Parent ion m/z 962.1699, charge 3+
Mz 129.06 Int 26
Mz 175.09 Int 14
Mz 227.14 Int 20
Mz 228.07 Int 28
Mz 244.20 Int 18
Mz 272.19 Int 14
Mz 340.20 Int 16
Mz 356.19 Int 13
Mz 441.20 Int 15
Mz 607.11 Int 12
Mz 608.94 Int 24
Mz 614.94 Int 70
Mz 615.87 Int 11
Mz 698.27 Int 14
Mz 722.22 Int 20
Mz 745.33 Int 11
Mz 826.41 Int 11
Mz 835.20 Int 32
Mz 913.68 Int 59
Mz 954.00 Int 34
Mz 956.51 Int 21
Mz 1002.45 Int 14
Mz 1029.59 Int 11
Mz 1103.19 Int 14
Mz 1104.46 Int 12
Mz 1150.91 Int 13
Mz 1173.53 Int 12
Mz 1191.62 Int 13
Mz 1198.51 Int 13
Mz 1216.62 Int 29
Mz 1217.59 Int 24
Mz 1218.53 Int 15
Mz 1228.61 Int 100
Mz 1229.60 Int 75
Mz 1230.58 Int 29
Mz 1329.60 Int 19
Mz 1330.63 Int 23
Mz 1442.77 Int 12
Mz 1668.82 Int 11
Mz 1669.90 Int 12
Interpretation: KQVQTLESSNTPELTPEEQLSEKLR (very high, 99%)
Monoisotopic mass: 2883.4825 Da | Mass error: +1.8 ppm | Bond coverage: 11 of 24 | Residues whose order the peaks leave open: K1-Q2, Q4-T5, S8-T11, P12-L14, P16-E17, E18-Q19, L20-L24
Peak assignments:
1228.61,y10
1229.60,y10 M+1
614.94,y10 2+
835.20,y14 2+
1216.62,b11
129.06,b2 2+
1217.59,b11 M+1
608.94,b11 2+
722.22,y12 2+ or b13 2+
1329.60,y11
698.27,b6
1002.45,y8
175.09,y1
1150.91,y20 2+
1198.51,b11-H2O
356.19,b3
1669.90,y14 M+1
1442.77,y12 or b13
745.33,y6
826.41,y14-NH3 2+ or y14-H2O 2+
1668.82,y14
1029.59,y18 2+

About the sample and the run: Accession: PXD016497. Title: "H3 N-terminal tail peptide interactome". In terms of species, the sample is from Xenopus laevis. Sample conditions: material: egg extract; extract: biotinylated H3.3 N-terminal tail peptide pull-down, streptavidin beads. The peptides result from digestion with trypsin. Instrument: Orbitrap Fusion (fragmentation by HCD). Low-resolution MS/MS; allow 0.5 m/z on fragment masses.